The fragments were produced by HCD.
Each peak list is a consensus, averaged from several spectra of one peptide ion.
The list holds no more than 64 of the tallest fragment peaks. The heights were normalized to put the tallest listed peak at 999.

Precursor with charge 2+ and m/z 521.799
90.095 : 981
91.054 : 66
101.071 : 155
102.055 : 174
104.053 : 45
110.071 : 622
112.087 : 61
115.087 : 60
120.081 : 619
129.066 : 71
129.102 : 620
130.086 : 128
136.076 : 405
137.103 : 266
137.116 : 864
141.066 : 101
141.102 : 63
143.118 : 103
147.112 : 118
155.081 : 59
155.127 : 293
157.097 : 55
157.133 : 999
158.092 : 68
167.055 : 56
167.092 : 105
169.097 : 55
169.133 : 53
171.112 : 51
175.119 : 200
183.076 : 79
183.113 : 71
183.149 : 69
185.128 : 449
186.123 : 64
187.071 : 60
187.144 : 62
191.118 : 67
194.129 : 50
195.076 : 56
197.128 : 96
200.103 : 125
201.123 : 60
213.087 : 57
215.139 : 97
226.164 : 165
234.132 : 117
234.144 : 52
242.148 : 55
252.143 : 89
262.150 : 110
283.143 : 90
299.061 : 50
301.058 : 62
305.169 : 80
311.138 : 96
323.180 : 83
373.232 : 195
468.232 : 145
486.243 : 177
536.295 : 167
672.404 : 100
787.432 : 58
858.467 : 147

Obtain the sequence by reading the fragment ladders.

The precursor has m/z 521.799 and charge 2+, which gives a neutral mass of 1041.583 Da.

y series, read from the C-terminus, starting from water plus a proton (19.018):
y1 155.127: +136.109 = K(+8.01)
y2 226.164: +71.037 = A
y3 373.232: +147.068 = F
y4 536.295: +163.063 = Y
y5 672.404: +136.109 = K(+8.01)
y6 787.432: +115.028 = D
y7 858.467: +71.035 = A
MH+ exceeds the last y ion by 184.12, corresponding to a gap (could be A + L/I, in either order)

Combined: [184.12]ADK[Label:13C(6)15N(2)]YFAK[Label:13C(6)15N(2)]. These steps give only the mass of each gap.

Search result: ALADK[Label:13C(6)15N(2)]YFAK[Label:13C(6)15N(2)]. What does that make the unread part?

- AL: calculated 184.121, observed 184.12
Total: 1041.583 Da calculated, 1041.583 Da from the precursor.

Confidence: 99%
Fragment annotation:
imm. F	120.081
imm. Y	136.076
y1-H2O	137.116
y1	155.127
a2	157.133
b2	185.128
y2	226.164
int ADK[Label:13C(6)15N(2)]	323.180
y3	373.232
int ADK[Label:13C(6)15N(2)]Y	486.243
y4	536.295
y5	672.404
y6	787.432
y7	858.467